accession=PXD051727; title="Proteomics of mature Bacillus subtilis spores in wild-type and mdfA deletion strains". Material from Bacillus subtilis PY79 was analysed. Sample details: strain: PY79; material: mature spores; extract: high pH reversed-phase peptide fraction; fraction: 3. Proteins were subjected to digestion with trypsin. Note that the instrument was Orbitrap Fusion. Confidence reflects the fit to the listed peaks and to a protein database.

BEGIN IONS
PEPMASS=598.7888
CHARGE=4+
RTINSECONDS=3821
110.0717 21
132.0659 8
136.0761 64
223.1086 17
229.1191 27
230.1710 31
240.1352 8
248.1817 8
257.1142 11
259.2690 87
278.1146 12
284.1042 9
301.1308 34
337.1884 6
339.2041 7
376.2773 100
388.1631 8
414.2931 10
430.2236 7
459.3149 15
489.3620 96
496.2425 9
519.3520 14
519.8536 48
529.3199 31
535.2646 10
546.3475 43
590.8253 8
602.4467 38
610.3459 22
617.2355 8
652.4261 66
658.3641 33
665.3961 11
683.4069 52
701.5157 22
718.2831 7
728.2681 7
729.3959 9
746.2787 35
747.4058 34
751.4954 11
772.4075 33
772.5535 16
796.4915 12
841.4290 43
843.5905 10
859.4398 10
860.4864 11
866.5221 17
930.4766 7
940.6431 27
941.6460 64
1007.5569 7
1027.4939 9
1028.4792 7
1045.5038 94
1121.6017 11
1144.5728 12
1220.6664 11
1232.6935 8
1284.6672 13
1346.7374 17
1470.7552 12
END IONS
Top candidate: YHSNNEISYYNFLHSM[Oxidation]K[TMT6plex], probability 0.99
Formula: C105[13C]4H155N26[15N]O32S; Bonds covered: 9 of 16; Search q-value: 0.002; Observed mass: 2391.126 Da
Ion assignments:
immonium H: 110.0717
immonium Y: 136.0761
cleaved tag: 230.1710
b2+: 301.1308
y1+: 376.2773
b3+: 388.1631
y2-CH4SO+: 459.3149
y3-CH4SO+: 546.3475
y3+: 610.3459
y4-CH4SO+: 683.4069
b6-NH3+: 728.2681
y4-H2O+: 729.3959
y4+: 747.4058
y5-CH4SO+: 796.4915
y5+: 860.4864
y6+: 1007.5569
y7+: 1121.6017
y8-CH4SO+: 1220.6664
y8+: 1284.6672
y10-CH4SO+: 1470.7552